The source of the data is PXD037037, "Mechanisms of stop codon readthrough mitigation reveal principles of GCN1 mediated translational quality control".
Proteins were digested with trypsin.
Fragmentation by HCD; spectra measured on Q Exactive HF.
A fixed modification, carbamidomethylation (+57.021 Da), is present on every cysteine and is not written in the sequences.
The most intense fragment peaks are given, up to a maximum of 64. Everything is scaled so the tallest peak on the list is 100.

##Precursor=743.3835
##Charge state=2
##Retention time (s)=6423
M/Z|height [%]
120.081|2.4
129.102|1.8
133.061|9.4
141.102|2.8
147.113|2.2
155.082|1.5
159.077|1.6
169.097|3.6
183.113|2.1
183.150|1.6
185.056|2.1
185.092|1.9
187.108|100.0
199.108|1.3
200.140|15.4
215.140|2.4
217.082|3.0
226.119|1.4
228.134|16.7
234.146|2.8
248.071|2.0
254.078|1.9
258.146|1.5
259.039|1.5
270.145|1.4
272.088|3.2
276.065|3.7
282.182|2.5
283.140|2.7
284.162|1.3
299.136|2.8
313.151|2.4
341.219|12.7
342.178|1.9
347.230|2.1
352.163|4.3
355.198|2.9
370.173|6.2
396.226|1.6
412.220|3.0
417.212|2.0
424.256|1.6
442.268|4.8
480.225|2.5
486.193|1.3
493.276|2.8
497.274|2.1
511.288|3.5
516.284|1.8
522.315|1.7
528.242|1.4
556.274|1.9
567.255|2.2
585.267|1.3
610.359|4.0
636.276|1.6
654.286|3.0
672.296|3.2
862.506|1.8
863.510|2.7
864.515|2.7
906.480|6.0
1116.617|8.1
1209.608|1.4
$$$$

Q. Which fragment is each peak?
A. 187.108 (y2 +PA) | 258.146 (y3 +A) | 355.198 (y4 +P) | 412.220 (y5 +G) | 556.274 (y7 +GS) | 228.134 (b2 +NL) | 341.219 (b3 +I) | 442.268 (b4 +T) | 169.097 (y2-18) | 424.256 (b4-18) | 511.288 (b5-18) | 610.359 (b6-18) | 200.140 (a2) | 155.082 (internal-GP) | 215.140 (internal-IT) | 226.119 (internal-GPA) | 299.136 (internal-GSGP) | 313.151 (internal-SGPA)

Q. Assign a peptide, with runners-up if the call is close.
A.
- NLITSVSSGAGSGPAPA (0.99)

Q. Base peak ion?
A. Assignment for m/z 187.108: y2, i.e. the last 2 residues (PA), charge 1+.